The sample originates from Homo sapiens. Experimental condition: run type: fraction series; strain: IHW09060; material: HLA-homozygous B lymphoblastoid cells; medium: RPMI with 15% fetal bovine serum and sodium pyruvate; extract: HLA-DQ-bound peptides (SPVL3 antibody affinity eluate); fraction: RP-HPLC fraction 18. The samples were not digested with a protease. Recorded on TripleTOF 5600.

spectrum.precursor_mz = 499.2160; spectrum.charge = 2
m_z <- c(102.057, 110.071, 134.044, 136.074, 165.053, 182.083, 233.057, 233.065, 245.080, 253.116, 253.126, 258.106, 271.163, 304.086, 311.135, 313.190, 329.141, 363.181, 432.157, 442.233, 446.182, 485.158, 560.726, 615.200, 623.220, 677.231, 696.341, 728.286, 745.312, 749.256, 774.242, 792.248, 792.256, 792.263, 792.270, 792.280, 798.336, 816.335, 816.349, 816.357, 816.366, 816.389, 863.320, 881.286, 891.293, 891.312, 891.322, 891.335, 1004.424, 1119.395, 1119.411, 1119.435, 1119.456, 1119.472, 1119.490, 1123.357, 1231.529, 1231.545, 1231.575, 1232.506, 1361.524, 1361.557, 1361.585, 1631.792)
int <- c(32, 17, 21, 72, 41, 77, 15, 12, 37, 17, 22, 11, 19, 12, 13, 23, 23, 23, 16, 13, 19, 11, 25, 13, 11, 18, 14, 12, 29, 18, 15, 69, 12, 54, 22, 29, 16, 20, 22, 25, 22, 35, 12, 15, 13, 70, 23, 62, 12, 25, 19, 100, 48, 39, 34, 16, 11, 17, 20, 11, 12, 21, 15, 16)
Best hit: ALQEACEAY (99%)
Modifications: none | Molecular formula: C42H64N10O16S | Error: -4.8 ppm | Intensity explained: 20% | Cleavages seen: 5 of 8 | Source protein: Histone H3.1 (H3C1, P68431) | Location: 92-100 | Species: Homo sapiens | Precursor neutral mass: 996.417 Da
Labelled peaks:
mz,ion
182.083,y1+ +Y
253.116,y2+ +A
485.158,y4+ +CE
313.190,b3+ +ALQ
442.233,b4+ +E
745.312,b7+ +ACE
816.357,b8+ +A
728.286,b7-NH3+
798.336,b8-H2O+
102.057,immonium E
136.074,immonium Y